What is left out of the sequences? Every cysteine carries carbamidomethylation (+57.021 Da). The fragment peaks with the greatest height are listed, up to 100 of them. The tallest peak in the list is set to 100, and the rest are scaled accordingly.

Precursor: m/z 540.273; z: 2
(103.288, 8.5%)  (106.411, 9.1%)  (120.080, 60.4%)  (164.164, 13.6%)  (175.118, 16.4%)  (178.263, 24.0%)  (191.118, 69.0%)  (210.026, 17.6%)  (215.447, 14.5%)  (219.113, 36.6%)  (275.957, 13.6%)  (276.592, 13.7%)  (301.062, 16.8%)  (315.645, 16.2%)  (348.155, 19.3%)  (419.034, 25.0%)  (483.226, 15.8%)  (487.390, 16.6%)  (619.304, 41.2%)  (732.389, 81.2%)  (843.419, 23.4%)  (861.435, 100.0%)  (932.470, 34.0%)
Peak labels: 175.118 is y1, 619.304 is y5, 732.389 is y6, 861.435 is y7, 932.470 is y8, 219.113 is b2, 348.155 is b3, 843.419 is y7-H2O, 191.118 is a2, 120.080 is immonium F
Peptide call: FAELEDISR (confidence 99%)
PTMs: none
Chemical formula: C47H74N12O17
Monoisotopic mass: 1078.5295 Da
Taxon: Drosophila melanogaster
Observed mass: 1078.531 Da

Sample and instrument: The sample comes from Drosophila melanogaster. The study identifies proteins that bind Vha68-3 in Drosophila S2 cells. HA-tagged Vha68-3 was expressed and immunoprecipitated with anti-HA beads, and bound proteins were identified by label-free LC-MS/MS and compared with a control immunoprecipitation. HA-tag immunoprecipitation from transfected S2 cells; SDS-PAGE, in-gel trypsin digestion, StageTip desalting; Easy-nLC 1200 C18 nanoLC, Orbitrap Fusion Lumos DDA with HCD; label-free quantification. The sample: strain: S2 cell line; material: cells; extract: anti-HA immunoprecipitate, in-gel digest. The enzyme used for digestion was trypsin. Run on Orbitrap Fusion Lumos. Multiply charged fragments may be listed at their singly charged m/z, since the data were charge-deconvoluted.